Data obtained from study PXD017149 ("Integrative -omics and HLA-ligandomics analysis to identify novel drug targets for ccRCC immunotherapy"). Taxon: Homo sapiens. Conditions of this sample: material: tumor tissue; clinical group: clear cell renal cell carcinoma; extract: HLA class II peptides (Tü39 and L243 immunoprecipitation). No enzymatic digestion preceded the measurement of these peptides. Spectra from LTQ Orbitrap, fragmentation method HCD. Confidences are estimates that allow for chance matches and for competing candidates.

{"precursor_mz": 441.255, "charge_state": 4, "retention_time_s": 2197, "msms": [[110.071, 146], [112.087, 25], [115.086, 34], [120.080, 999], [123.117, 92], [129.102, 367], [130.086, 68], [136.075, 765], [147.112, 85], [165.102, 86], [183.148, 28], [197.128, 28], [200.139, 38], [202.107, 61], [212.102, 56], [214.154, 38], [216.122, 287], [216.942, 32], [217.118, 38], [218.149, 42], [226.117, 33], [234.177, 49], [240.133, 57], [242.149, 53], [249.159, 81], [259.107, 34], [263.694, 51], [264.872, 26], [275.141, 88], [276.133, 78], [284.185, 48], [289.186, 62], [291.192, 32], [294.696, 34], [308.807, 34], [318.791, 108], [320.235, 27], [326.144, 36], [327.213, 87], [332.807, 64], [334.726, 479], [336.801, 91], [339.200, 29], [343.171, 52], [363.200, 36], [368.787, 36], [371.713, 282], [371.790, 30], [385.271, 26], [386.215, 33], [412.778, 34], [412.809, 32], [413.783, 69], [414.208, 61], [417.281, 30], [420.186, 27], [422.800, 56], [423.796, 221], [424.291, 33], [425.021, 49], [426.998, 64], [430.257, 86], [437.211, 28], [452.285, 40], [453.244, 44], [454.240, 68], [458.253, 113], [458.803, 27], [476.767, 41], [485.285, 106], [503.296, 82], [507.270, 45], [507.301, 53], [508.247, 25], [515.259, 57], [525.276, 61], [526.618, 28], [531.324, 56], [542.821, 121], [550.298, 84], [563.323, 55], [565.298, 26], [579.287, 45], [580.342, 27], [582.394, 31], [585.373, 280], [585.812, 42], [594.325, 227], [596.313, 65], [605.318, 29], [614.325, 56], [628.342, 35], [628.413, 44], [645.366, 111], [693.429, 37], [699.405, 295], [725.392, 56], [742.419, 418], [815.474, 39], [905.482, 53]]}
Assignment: FQKVLQLYPNNKAAK - secure
Mods: none; Chemical formula: C82H132N22O21; Share of listed intensity explained: 44%; Species: Homo sapiens; Precursor neutral mass: 1760.991 Da
Ions assigned: y1 = 147.112 | y2 = 218.149 | y3 = 289.186 | y4 = 417.281 | y5 = 531.324 | y6 = 645.366 | y7 = 742.419 | y7^2 = 371.713 | y8 = 905.482 | y8^2 = 453.244 | b2 = 276.133 | b4 = 503.296 | y1-H2O = 129.102 | y1-NH3 = 130.086 | y2-H2O = 200.139 | y6-NH3 = 628.342 | y7-NH3 = 725.392 | y7-NH3^2 = 363.200 | y10-NH3^2 = 565.298 | b2-NH3 = 259.107 | b3-H2O = 386.215 | b4-H2O = 485.285 | int(PNN) = 326.144 | int(PNNK) = 454.240 | int(PNNKA) = 525.276 | int(PNNKAA) = 596.313 | imm F = 120.080 | imm Y = 136.075